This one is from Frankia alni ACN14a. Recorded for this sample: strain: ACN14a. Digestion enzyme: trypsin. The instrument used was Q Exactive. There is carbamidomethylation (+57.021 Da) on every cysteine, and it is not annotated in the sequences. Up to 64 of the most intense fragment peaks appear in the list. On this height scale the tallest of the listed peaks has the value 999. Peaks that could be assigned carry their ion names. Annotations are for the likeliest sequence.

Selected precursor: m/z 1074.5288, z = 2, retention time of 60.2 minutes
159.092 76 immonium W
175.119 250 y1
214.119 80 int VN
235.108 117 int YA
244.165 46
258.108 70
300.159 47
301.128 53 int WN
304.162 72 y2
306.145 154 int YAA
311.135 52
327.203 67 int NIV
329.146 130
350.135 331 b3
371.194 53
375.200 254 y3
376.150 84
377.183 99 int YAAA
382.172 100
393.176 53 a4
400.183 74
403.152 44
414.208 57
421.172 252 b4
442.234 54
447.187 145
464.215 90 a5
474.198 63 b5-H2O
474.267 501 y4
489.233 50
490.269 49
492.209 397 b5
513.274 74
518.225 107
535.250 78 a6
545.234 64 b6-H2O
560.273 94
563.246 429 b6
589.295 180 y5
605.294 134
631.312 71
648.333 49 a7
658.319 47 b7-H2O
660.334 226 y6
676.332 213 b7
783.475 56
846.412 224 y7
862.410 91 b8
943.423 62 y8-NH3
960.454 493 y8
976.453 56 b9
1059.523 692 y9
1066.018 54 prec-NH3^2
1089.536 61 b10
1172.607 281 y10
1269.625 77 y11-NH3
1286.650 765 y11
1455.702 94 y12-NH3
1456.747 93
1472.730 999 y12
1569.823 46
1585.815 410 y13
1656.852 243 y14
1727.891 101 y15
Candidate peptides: {"ADYAAALWNIVNWADVAER": "99%"}
PTMs: none
Formula: C98H142N26O29
Mass error: -0.3 ppm
Explained intensity: 84%
Cleavages seen: 16 of 18
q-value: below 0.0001
Neutral mass: 2147.043 Da
Stretches of unproven order: A1-Y3